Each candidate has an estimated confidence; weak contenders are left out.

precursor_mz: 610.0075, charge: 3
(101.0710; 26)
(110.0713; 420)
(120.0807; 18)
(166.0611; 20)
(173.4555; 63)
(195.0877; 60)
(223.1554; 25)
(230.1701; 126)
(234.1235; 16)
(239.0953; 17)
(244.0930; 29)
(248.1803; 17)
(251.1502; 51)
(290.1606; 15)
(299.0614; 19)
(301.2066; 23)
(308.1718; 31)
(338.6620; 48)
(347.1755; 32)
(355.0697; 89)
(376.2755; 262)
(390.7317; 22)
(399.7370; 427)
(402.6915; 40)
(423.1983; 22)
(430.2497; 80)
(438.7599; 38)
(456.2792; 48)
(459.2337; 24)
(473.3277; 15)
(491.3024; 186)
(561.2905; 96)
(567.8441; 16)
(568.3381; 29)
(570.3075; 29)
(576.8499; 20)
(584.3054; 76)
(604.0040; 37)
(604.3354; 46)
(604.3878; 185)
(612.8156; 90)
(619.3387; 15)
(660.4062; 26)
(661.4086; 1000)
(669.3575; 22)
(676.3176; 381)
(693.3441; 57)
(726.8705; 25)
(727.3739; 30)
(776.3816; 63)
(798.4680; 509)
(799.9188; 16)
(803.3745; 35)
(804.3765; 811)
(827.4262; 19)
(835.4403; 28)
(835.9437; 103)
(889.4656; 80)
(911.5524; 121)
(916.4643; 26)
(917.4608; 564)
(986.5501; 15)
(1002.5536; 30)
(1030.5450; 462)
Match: [TMT6plex]-AEMDQILHGLDK[TMT6plex], 99%
Calculated mass: 1826.9966 Da
Error: +2.2 ppm
Intensity explained: 89%
Cleavages seen: 11 of 11
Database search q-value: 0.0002
Protein match: Argininosuccinate lyase (ASL, P04424)
Observed mass: 1827.001 Da
Explained peaks:
| m/z | ion |
|---|---|
| 101.0710 | immonium Q |
| 110.0713 | immonium H |
| 195.0877 | int(HG) |
| 223.1554 | int(LH-CO) |
| 230.1701 | whole tag |
| 244.0930 | int(DQ) |
| 251.1502 | int(LH) |
| 301.2066 | b1 |
| 308.1718 | int(LHG) |
| 376.2755 | y1 |
| 390.7317 | y5-H2O^2 |
| 399.7370 | y5^2 |
| 423.1983 | int(HGLD) |
| 430.2497 | b2 |
| 456.2792 | y6^2 |
| 491.3024 | y2 |
| 561.2905 | b3 |
| 567.8441 | y8-H2O^2 |
| 568.3381 | y8-NH3^2 |
| 576.8499 | y8^2 |
| 584.3054 | b8^2 |
| 604.0040 | parent-H2O^3 |
| 604.3354 | parent-NH3^3 |
| 604.3878 | y3 |
| 612.8156 | b9^2 |
| 661.4086 | y4 |
| 669.3575 | b10^2 |
| 676.3176 | b4 |
| 726.8705 | b11^2 |
| 727.3739 | b11^2 iso1 |
| 776.3816 | a5 |
| 798.4680 | y5 |
| 804.3765 | b5 |
| 889.4656 | a6 |
| 911.5524 | y6 |
| 917.4608 | b6 |
| 1002.5536 | a7 |
| 1030.5450 | b7 |

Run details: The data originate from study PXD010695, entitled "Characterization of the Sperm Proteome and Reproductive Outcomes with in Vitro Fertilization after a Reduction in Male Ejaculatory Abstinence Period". The material is from Homo sapiens. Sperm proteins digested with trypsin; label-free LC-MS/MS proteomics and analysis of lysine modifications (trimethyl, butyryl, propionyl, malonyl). Sample details: material: sperm from semen; clinical group: normal. Proteins were proteolysed with trypsin. Recorded with HCD fragmentation (instrument: Orbitrap Fusion).